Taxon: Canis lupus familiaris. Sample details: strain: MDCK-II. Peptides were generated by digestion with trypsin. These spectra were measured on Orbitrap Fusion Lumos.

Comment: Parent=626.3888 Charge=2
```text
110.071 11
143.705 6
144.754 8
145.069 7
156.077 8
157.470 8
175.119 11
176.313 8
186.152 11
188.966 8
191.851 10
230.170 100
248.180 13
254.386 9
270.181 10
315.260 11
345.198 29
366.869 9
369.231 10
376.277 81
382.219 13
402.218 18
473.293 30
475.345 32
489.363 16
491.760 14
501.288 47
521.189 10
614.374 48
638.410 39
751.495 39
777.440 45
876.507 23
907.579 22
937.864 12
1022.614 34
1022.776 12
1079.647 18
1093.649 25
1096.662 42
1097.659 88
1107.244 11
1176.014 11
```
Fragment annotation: 376.277 y1 +K[+229.1629]; 475.345 y2 +V; 638.410 y3 +Y; 751.495 y4 +L; 907.579 y6 +GV; 345.198 b1 +[+229.1629]-D; 402.218 b2 +G; 501.288 b3 +V; 614.374 b4 +L; 777.440 b5 +Y; 876.507 b6 +V; 473.293 a3; 270.181 int GVL; 230.170 tag ion
Best hit: [+229.1629]-DGVLYVK[+229.1629] (confidence 99%)
Monoisotopic mass: 1250.7640 Da; Mass error: -0.8 ppm; Share of listed intensity explained: 55%; Bonds covered: 6 of 6; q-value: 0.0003; Protein match: Anaphase-promoting complex subunit 1 (ANAPC1, A0A8C0NPJ3); Residues: 1693-1699